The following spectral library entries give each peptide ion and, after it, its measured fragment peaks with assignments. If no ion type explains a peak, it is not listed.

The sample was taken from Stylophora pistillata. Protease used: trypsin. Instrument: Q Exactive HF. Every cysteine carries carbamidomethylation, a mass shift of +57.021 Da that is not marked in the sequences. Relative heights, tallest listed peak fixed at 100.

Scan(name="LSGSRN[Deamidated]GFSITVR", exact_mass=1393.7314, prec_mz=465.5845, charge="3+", mz=[112.09, 120.08, 145.06, 158.09, 173.13, 175.12, 187.14, 197.13, 201.12, 215.14, 257.16, 274.19, 358.21, 375.23, 416.19, 488.32, 575.35, 588.81, 597.81, 632.32, 632.82, 641.33, 673.33, 779.44, 792.40, 820.40, 876.46, 889.41, 894.46, 907.42], intensity=[5, 18, 3, 4, 35, 25, 3, 2, 19, 2, 2, 4, 2, 11, 5, 5, 9, 3, 44, 8, 8, 100, 2, 16, 3, 2, 3, 2, 6, 4], annotation=["imm(R-NH3)", "imm(F)", "int. SG", "y(1)-NH3+", "a(2)+", "y(1)+", "int. IT-CO", "int. IT-H2O", "b(2)+", "int. IT", "y(2)-NH3+", "y(2)+", "y(3)-NH3+", "y(3)+", "int. GSRN[Deamidated]", "y(4)+", "y(5)+", "y(11)-H2O++", "y(11)++", "y(12)-H2O++", "y(12)-NH3++", "y(12)++", "b(7)+", "y(7)+", "a(8)+", "b(8)+", "y(8)-H2O+", "b(9)-H2O+", "y(8)+", "b(9)+"])
Confidence in the match: 99%

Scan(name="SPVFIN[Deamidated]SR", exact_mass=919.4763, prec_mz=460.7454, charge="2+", mz=[112.09, 120.08, 157.10, 157.11, 158.09, 169.13, 175.12, 185.09, 197.13, 219.15, 245.12, 247.14, 262.15, 266.15, 284.16, 344.20, 360.15, 377.18, 403.23, 417.23, 431.23, 490.26, 637.33, 736.40, 833.45], intensity=[5, 39, 40, 3, 11, 23, 43, 43, 16, 12, 4, 6, 100, 8, 17, 5, 4, 22, 4, 6, 6, 24, 58, 25, 3], annotation=["imm(R-NH3)", "imm(F)", "a(2)+", "y(1)-H2O+", "y(1)-NH3+", "int. PV-CO", "y(1)+", "b(2)+", "int. PV", "int. VF-CO", "y(2)-NH3+", "int. VF", "y(2)+", "b(3)-H2O+", "b(3)+", "int. PVF", "y(3)-NH3+", "y(3)+", "a(4)+", "y(7)++", "b(4)+", "y(4)+", "y(5)+", "y(6)+", "y(7)+"])
Confidence in the match: 99%

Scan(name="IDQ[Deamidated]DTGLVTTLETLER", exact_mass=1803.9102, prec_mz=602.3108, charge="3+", mz=[158.09, 175.12, 185.09, 187.14, 201.12, 203.10, 215.14, 229.12, 243.13, 245.08, 274.10, 304.16, 417.24, 473.19, 518.29, 613.24, 629.32, 631.26, 647.33, 744.34, 760.42, 837.41, 861.47, 962.52, 1061.58], intensity=[9, 38, 13, 24, 23, 10, 39, 23, 32, 13, 11, 17, 15, 11, 67, 15, 12, 39, 100, 35, 50, 12, 49, 72, 14], annotation=["y(1)-NH3+", "y(1)+", "int. TT-H2O", "int. TL-CO", "a(2)+", "int. TT", "int. TL", "b(2)+", "int. LE", "int. DQ[Deamidated]", "int. DTG", "y(2)+", "y(3)+", "b(4)+", "y(4)+", "b(6)-H2O+", "y(5)-H2O+", "b(6)+", "y(5)+", "b(7)+", "y(6)+", "y(15)-H2O++", "y(7)+", "y(8)+", "y(9)+"])
Confidence in the match: 95%

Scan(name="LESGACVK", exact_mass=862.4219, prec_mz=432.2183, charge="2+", mz=[102.06, 129.10, 130.09, 133.04, 147.11, 199.07, 215.14, 216.10, 217.08, 228.17, 243.13, 246.18, 289.10, 311.16, 376.13, 406.21, 477.25, 534.27, 603.29, 621.30, 732.34, 750.35], intensity=[5, 3, 2, 4, 4, 1, 65, 3, 1, 1, 24, 6, 2, 1, 11, 12, 5, 13, 2, 100, 14, 31], annotation=["imm(E)", "y(1)-H2O+", "y(1)-NH3+", "imm(C(cam))", "y(1)+", "int. ES-H2O", "a(2)+", "int. SGA", "int. ES", "y(2)-H2O+", "b(2)+", "y(2)+", "int. GAC", "y(6)++", "int. SGAC", "y(3)+", "y(4)+", "y(5)+", "y(6)-H2O+", "y(6)+", "y(7)-H2O+", "y(7)+"])
Confidence in the match: 99%

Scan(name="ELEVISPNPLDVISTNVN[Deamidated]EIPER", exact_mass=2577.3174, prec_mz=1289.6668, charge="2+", mz=[175.12, 201.12, 212.10, 243.13, 300.19, 326.17, 342.20, 354.17, 372.17, 401.21, 425.24, 429.23, 443.25, 453.23, 471.24, 514.29, 537.26, 584.33, 643.34, 758.37, 848.94, 971.48, 1072.52, 1159.56, 1272.64, 1371.71, 1486.73, 1696.88, 1907.97, 1995.00], intensity=[9, 8, 10, 12, 8, 7, 13, 23, 64, 100, 9, 7, 12, 8, 46, 16, 8, 12, 13, 10, 8, 8, 7, 55, 29, 22, 8, 43, 62, 38], annotation=["y(1)+", "int. IS", "int. PN", "b(2)+", "int. VIS", "int. PLD", "int. LEV", "b(3)-H2O+", "b(3)+", "y(3)+", "int. PLDV", "int. EVIS", "a(4)+", "b(4)-H2O+", "b(4)+", "y(4)+", "int. PNPLD", "b(5)+", "y(5)+", "y(6)+", "y(15)++", "y(8)+", "y(9)+", "y(10)+", "y(11)+", "y(12)+", "y(13)+", "y(15)+", "y(17)+", "y(18)+"])
Confidence in the match: 95%